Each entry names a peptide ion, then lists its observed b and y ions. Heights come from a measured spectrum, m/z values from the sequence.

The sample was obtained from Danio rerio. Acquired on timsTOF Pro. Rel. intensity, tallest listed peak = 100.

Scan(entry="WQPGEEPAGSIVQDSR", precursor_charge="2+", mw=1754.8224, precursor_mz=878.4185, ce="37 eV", productMz=np.array([262.151, 315.145, 377.178, 412.198, 469.219, 505.237, 598.262, 604.305, 727.305, 861.442, 1029.532, 1158.575, 1441.692]), height=np.array([71, 100, 58, 40, 47, 22, 71, 23, 31, 13, 27, 22, 24]), annotation=["y2", "b2", "y3", "b3", "b4", "y4", "b5", "y5", "b6", "y8", "y10", "y11", "y14"])

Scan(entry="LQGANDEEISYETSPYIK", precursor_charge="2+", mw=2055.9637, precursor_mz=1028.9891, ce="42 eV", productMz=np.array([242.150, 370.208, 423.260, 484.251, 520.313, 599.278, 607.345, 708.393, 728.321, 837.435, 857.364, 970.448, 1000.499, 1057.480, 1087.531, 1200.615, 1329.657, 1573.727]), height=np.array([100, 32, 44, 57, 69, 12, 76, 69, 49, 16, 32, 12, 12, 29, 36, 12, 25, 49]), annotation=["b2", "b4", "y3", "b5", "y4", "b6", "y5", "y6", "b7", "y7", "b8", "b9", "y8", "b10", "y9", "y10", "y11", "y13"])

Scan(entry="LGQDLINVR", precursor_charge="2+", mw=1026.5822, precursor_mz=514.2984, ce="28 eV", productMz=np.array([299.171, 388.230, 414.198, 501.314, 527.282, 614.398, 729.425, 857.484, 914.505]), height=np.array([4, 100, 4, 43, 14, 23, 23, 11, 19]), annotation=["b3", "y3", "b4", "y4", "b5", "y5", "y6", "y7", "y8"])

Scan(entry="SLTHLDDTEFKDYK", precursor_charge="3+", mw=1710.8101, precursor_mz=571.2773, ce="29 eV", productMz=np.array([201.123, 302.171, 310.176, 334.174, 350.687, 391.688, 415.208, 425.203, 439.230, 442.211, 465.732, 523.245, 552.314, 553.298, 580.267, 580.759, 637.301, 667.341, 700.366, 701.828, 705.830, 756.354, 782.368, 783.360, 812.896, 829.409, 883.416, 930.457, 1012.458, 1045.484, 1159.527, 1160.511, 1273.595, 1287.622]), height=np.array([22, 31, 35, 29, 28, 30, 25, 12, 54, 20, 71, 21, 6, 12, 24, 25, 57, 80, 32, 63, 40, 97, 100, 42, 15, 27, 22, 12, 21, 6, 13, 19, 20, 6]), annotation=["b2", "b3", "y2", "b6²⁺", "y5²⁺", "b7²⁺", "y6²⁺", "y3", "b4", "b8²⁺", "y7²⁺", "y8²⁺", "b5", "y4", "b10²⁺", "y9²⁺", "y10²⁺", "b6", "y5", "b12²⁺", "y11²⁺", "y12²⁺", "b7", "b13²⁺", "y13²⁺", "y6", "b8", "y7", "b9", "y8", "b10", "y9", "y10", "b11"])

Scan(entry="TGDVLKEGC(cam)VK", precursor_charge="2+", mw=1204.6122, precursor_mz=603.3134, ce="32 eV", productMz=np.array([246.181, 274.103, 373.172, 406.212, 463.233, 486.256, 592.276, 614.351, 720.371, 743.393, 800.415, 833.455, 932.523, 960.445, 1047.550, 1059.514, 1104.572]), height=np.array([3, 57, 63, 19, 53, 18, 51, 15, 100, 13, 31, 40, 21, 13, 13, 3, 11]), annotation=["y2", "b3", "b4", "y3", "y4", "b5", "y5", "b6", "y6", "b7", "b8", "y7", "y8", "b9", "y9", "b10", "y10"])

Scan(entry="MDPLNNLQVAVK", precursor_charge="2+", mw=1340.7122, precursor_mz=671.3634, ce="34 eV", productMz=np.array([246.181, 247.075, 317.218, 344.127, 416.287, 457.212, 544.345, 571.254, 657.429, 771.472, 885.515, 998.599, 1025.508, 1095.652]), height=np.array([52, 78, 86, 100, 54, 60, 26, 29, 32, 49, 28, 25, 15, 13]), annotation=["y2", "b2", "y3", "b3", "y4", "b4", "y5", "b5", "y6", "y7", "y8", "y9", "b9", "y10"])

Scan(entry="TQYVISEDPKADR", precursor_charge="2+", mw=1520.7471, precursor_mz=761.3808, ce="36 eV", productMz=np.array([230.114, 290.146, 361.183, 393.177, 489.278, 492.245, 586.331, 605.329, 692.361, 701.358, 821.404, 830.400, 917.432, 936.431, 1030.516, 1033.484, 1129.585, 1161.579, 1232.616, 1292.648, 1347.643]), height=np.array([45, 4, 11, 100, 4, 52, 95, 21, 3, 19, 3, 25, 95, 12, 39, 1, 11, 1, 2, 15, 2]), annotation=["b2", "y2", "y3", "b3", "y4", "b4", "y5", "b5", "b6", "y6", "b7", "y7", "y8", "b8", "y9", "b9", "y10", "b10", "b11", "y11", "b12"])

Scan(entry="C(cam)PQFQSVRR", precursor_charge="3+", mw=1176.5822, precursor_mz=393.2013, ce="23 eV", productMz=np.array([258.091, 323.193, 386.149, 396.727, 460.757, 502.243, 509.283, 517.320, 645.379, 792.448]), height=np.array([24, 61, 49, 84, 100, 36, 65, 9, 36, 9]), annotation=["b2", "y5²⁺", "b3", "y6²⁺", "y7²⁺", "b8²⁺", "y8²⁺", "y4", "y5", "y6"])

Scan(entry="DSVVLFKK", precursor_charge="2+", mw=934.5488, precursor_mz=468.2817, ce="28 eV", productMz=np.array([203.066, 275.208, 302.135, 401.203, 422.276, 514.287, 535.360, 634.429, 661.356, 733.497, 820.529]), height=np.array([12, 12, 27, 13, 40, 12, 100, 93, 14, 23, 10]), annotation=["b2", "y2", "b3", "b4", "y3", "b5", "y4", "y5", "b6", "y6", "y7"])